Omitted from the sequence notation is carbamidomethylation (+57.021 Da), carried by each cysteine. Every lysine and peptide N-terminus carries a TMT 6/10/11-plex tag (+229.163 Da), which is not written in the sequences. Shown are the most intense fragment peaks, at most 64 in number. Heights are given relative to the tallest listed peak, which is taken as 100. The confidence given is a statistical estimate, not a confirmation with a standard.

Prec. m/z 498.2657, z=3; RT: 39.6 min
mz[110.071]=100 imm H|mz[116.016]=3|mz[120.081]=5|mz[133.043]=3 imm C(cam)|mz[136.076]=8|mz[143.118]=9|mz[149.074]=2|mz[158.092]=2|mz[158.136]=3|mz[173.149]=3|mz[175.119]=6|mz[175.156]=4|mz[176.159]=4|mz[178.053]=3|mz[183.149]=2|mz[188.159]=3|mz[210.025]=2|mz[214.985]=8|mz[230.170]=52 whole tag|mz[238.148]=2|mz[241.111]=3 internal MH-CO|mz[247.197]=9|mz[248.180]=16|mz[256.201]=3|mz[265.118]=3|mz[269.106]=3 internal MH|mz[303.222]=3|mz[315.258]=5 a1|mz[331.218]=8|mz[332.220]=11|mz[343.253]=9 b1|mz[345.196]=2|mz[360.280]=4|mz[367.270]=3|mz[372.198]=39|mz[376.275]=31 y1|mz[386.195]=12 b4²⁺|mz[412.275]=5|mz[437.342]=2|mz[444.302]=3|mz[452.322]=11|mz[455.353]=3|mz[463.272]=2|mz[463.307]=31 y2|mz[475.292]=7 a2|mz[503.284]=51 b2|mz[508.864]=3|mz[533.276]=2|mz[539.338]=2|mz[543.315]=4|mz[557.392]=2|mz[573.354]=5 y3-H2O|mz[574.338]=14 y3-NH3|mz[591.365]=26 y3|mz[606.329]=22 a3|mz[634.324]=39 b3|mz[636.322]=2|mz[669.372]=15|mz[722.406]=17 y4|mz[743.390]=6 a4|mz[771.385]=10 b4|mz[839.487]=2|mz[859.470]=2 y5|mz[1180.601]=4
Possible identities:
* LCMHMQSK | 99%
Elemental formula: C57[13C]8H111N15[15N]2O16S3
Error: -0.9 ppm
Intensity explained: 66%
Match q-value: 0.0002
Order taken from the database: none

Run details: The proteins were cleaved with trypsin.